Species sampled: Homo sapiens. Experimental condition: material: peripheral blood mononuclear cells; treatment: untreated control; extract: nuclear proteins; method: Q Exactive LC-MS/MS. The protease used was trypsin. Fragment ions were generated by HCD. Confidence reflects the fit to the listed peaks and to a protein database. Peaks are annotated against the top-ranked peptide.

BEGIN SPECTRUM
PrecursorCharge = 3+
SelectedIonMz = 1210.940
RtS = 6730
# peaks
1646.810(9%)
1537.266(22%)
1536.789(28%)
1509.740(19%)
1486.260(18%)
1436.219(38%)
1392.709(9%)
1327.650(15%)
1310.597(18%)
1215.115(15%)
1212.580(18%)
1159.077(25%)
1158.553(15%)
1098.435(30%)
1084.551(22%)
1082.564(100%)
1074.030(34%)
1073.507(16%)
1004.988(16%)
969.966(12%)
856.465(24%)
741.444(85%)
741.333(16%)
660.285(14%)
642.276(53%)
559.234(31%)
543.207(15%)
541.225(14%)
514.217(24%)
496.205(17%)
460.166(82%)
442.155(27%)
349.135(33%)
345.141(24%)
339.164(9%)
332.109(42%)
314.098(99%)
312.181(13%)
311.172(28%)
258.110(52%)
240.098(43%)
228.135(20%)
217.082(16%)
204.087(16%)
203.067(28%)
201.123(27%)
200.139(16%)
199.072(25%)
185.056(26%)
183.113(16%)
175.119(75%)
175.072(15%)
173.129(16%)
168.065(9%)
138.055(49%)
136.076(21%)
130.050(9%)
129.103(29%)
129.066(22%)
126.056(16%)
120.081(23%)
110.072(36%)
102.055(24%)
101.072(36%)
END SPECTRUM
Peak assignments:
imm. Q	101.07
imm. E	102.06
imm. H	110.07
int AG	129.07
imm. Y	136.08
int VT-CO	173.13
a2	175.07
y1	175.12
int VT-H2O	183.11
b2-H2O	185.06
int SE-H2O	199.07
int QV-CO	200.14
int VT	201.12
b2	203.07
int SE	217.08
int QV	228.14
int EQ-H2O	240.10
int EQ	258.11
y2	312.18
b3-H2O	314.10
b3	332.11
int SEQ	345.14
b4-H2O	442.16
b4	460.17
b5-H2O	541.23
b5	559.23
b6-H2O	642.28
b6	660.29
b7-H2O	741.33
y6	741.44
y7	856.47
y18++	1004.99
y19++	1073.51
y9	1082.56
y22++	1215.12
y24-NH3++	1327.65
y25++	1392.71
y26++	1436.22
y13	1509.74
y14	1646.81
Peptide call: DSEQVTVSLQNLGIHAGAYHANLEPEDKTTVHR with an M+1 precursor, 90%
Calculated monoisotopic mass: 3628.7870 Da
Protein: ATP-dependent DNA helicase Q1 (RECQL, P46063)
Residues: 326-358
Species: Homo sapiens